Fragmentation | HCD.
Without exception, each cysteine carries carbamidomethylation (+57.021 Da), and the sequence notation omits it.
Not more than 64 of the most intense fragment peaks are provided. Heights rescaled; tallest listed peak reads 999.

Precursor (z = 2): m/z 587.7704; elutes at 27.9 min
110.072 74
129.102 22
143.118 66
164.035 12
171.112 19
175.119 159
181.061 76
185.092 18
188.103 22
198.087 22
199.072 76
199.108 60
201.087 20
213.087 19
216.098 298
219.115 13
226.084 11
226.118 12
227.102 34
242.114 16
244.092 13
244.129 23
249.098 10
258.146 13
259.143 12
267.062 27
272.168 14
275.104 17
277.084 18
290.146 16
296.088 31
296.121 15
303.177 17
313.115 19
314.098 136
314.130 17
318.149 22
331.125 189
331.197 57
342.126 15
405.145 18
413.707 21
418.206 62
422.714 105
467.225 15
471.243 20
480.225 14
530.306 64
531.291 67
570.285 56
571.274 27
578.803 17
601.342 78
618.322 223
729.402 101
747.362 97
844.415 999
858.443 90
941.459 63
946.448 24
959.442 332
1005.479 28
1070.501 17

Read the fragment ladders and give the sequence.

The neutral mass calculated from the precursor m/z 587.7704 and charge 2+ is 1173.526 Da.

y ladder from the C-terminus, baseline water + proton = 19.018:
y1 175.119: +156.101 = R
y2 290.146: +115.027 = D
y3 418.206: +128.060 = Q
y4 531.291: +113.085 = L/I
y5 618.322: +87.031 = S
y6 747.362: +129.040 = E
y7 844.415: +97.053 = P
y8 959.442: +115.027 = D
Mass difference, last y ion to MH+: 215.09 = a gap that fits N + T, or Q + S (order open)

b series | from N-terminus | start H+ (1.007):
b2 216.098: +215.091 = a gap that fits N + T, or Q + S (order open)
b3 331.125: +115.027 = D

Combined: {215.091}DPESLQDR. These steps give only the mass of each gap. L = Leu or Ile.

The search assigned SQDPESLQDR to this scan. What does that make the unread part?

- SQ: calculated 215.091, observed 215.091
Its calculated mass is 1173.526 Da, and the precursor gives 1173.526.

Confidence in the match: almost certain
Explained peaks: 175.119 -> y1; 185.092 -> int. DP-CO; 188.103 -> a2; 198.087 -> b2-H2O; 199.072 -> b2-NH3; 199.108 -> int. PE-CO; 213.087 -> int. DP; 216.098 -> b2; 227.102 -> int. PE; 244.092 -> int. QD; 290.146 -> y2; 313.115 -> b3-H2O; 314.098 -> b3-NH3; 331.125 -> b3; 413.707 -> y7-H2O^2+; 418.206 -> y3; 422.714 -> y7^2+; 480.225 -> y8^2+; 531.291 -> y4; 618.322 -> y5; 747.362 -> y6; 844.415 -> y7; 959.442 -> y8